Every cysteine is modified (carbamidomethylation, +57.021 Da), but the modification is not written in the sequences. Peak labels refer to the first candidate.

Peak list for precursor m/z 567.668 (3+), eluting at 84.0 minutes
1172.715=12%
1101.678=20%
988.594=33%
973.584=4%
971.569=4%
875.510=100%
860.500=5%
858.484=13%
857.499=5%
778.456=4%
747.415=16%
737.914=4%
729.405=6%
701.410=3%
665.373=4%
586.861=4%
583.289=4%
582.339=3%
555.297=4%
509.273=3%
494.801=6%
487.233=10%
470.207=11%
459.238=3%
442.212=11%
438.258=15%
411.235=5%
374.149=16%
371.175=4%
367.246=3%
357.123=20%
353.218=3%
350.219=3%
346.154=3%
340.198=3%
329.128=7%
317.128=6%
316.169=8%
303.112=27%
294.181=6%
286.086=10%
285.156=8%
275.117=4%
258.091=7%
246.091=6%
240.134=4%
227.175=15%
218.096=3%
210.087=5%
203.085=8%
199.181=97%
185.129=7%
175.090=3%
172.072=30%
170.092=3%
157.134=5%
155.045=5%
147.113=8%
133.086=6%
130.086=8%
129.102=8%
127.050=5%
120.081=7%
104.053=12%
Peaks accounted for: imm M 104.053, imm F 120.081, y1-H2O 129.102, y1-NH3 130.086, y1 147.113, int AL-CO 157.134, int GN 172.072, int MA-CO 175.090, int AL 185.129, a2 199.181, int MA 203.085, int NM-CO 218.096, b2 227.175, int NM 246.091, int IGN 285.156, y2 294.181, int GNM 303.112, int MAL 316.169, int NMA 317.128, int PLR 367.246, int GNMA 374.149, y7^2+ 438.258, y8^2+ 494.801, y4 509.273, int PLRSQ 582.339, b6-NH3 583.289, y10^2+ 586.861, y5 665.373, y13-NH3^2+ 729.405, y13^2+ 737.914, y6 778.456, y7-H2O 857.499, y7-NH3 858.484, y7 875.510, y8-NH3 971.569, y8 988.594, y9 1101.678, y10 1172.715
Leading candidate: LIGNMALLPLRSQFK, near certain
Modifications: none
Chemical formula: C78H133N21O19S
Calculated monoisotopic mass: 1699.9807 Da
Share of listed intensity explained: 76%
Bonds covered: 10 of 14
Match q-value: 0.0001
Protein: Actin-related protein 2/3 complex subunit 3 (Arpc3, Q9JM76)

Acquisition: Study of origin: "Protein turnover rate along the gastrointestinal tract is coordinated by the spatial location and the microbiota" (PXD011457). The sample analysed here came from Mus musculus. The study measures protein turnover and expression of intestinal epithelial cell proteins in mice by in vivo stable isotope labelling over time. Five intestinal segments are compared, and germ-free mice are compared with conventionally raised mice. Experimental condition: fraction: SAX fraction pH 3. The peptides result from digestion with trypsin. The fragmentation method was HCD.